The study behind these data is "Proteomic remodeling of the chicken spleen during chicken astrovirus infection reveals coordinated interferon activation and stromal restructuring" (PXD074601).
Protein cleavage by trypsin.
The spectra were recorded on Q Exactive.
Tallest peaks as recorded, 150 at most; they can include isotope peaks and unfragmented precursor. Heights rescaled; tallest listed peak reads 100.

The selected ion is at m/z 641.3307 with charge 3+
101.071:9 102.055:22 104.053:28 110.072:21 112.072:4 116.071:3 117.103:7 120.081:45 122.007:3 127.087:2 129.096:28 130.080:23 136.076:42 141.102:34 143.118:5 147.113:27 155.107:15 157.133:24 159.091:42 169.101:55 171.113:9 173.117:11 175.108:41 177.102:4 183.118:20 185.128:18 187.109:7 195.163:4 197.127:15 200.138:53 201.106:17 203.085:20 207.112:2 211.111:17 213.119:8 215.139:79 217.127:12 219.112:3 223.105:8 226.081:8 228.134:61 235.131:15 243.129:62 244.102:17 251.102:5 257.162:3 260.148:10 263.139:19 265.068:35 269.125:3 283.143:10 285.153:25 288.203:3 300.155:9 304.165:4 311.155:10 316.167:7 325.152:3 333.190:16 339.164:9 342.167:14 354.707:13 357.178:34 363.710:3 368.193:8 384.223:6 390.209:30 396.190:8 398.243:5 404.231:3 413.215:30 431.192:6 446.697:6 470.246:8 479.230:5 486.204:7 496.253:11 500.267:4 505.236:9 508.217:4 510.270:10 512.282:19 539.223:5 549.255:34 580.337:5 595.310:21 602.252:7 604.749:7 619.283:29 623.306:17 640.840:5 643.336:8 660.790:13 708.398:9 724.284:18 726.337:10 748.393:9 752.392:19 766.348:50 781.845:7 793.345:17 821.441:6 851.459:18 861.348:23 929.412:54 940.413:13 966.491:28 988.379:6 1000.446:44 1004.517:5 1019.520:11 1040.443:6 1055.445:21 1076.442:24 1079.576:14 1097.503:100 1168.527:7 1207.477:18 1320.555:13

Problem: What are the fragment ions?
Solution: 101.071 [immonium Q]; 120.081 [immonium F]; 136.076 [immonium Y]; 200.138 [a2+]; 228.134 [b2+]; 325.152 [b3-NH3+]; 390.209 [y3+]; 396.190 [b4-NH3+]; 398.243 [internal-NAVI]; 413.215 [b4+]; 479.230 [internal-PAYF]; 505.236 [y4+]; 512.282 [b5+]; 549.255 [y9++]; 602.252 [y5-NH3+]; 619.283 [y5+]; 708.398 [b7-H2O+]; 766.348 [y6+]; 929.412 [y7+]; 1000.446 [y8+]; 1097.503 [y9+]

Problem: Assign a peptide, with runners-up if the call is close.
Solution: VQNAVITVPAYFNDSQR (0.99)
Likely also present: MALDVEIATYR, charge 2, m/z 641.33; its peaks: 203.085 [b2+]; 316.167 [b3+]; 510.270 [y4+]; 752.392 [y6+]; 851.459 [y7+]; 966.491 [y8+]; 1079.576 [y9+]